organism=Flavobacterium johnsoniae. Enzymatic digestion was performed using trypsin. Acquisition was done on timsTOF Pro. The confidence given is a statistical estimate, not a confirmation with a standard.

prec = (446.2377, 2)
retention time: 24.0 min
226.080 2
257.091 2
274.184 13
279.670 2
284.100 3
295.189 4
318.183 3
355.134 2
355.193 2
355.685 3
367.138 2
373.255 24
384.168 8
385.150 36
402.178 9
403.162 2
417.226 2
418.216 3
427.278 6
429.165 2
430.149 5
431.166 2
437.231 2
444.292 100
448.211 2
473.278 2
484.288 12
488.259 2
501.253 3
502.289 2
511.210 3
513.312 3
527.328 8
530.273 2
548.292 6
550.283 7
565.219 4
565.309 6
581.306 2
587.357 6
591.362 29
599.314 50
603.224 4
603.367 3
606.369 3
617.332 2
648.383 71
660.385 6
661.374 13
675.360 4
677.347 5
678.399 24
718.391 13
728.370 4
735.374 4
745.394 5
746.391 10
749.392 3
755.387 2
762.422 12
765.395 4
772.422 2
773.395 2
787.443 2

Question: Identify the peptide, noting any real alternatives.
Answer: ENGFAVVR
Probability: 0.99

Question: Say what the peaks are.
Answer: 274.184 (y2), 373.255 (y3), 444.292 (y4), 591.362 (y5), 648.383 (y6), 762.422 (y7), 745.394 (y7-NH3), 226.080 (b2-H2O), 437.231 (precursor-H2O²⁺), 318.183 (internal-FAV)